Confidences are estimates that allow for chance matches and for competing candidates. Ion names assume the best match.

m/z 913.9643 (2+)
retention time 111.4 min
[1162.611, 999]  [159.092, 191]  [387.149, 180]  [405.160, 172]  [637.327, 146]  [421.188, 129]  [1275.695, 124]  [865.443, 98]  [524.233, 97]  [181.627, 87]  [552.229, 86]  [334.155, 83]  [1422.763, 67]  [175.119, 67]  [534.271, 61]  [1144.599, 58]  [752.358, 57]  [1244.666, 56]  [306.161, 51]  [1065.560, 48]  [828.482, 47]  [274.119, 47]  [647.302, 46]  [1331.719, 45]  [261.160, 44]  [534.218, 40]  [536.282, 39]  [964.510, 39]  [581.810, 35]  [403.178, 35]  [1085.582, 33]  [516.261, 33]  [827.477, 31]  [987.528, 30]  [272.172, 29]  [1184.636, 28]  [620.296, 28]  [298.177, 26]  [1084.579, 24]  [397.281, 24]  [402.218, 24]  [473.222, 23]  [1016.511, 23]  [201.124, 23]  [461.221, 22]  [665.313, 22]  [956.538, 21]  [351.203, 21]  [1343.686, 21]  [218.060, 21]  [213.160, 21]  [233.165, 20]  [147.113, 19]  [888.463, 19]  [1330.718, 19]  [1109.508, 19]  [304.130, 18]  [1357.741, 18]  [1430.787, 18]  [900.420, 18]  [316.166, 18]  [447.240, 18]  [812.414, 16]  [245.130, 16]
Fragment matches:
147.113: y1 +K
351.203: y3 +GF
536.282: y5 +GQ
637.327: y6 +T
752.358: y7 +D
865.443: y8 +L
964.510: y9 +V
1065.560: y10 +T
1162.611: y11 +P
581.810: y11++
1275.695: y12 +L
1422.763: y13 +F
405.160: b3 +MSW
552.229: b4 +F
665.313: b5 +L
1144.599: y11-H2O
387.149: b3-H2O
534.218: b4-H2O
647.302: b5-H2O
524.233: a4
201.124: int. TV
233.165: int. FL-CO
261.160: int. FL
274.119: int. SW
298.177: int. PTV
306.161: int. WF-CO
334.155: int. WF
403.178: int. SWF-H2O
421.188: int. SWF
447.240: int. WFL
534.271: int. SWFL
159.092: imm. W
Peptide: MSWFLPTVLDTGQGFK
Confidence in the match: 0.99
Alternative assignments: none close
Formula: C86H127N19O23S
Calculated mass: 1825.9073 Da
Backbone bonds with an ion: 11 of 15
Probable co-eluting peptide: VLLAVFVEQPTPFLPR/2 at m/z 913.54, with y1 175.119, b2 213.160, y2 272.172, b4 397.281, y7 827.477, y9 1084.579, y11 1330.718

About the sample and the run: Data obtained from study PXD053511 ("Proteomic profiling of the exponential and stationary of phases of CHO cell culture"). Source organism: Cricetulus griseus. Proteolysis was carried out with trypsin. Instrument: Orbitrap Eclipse (fragmentation by HCD).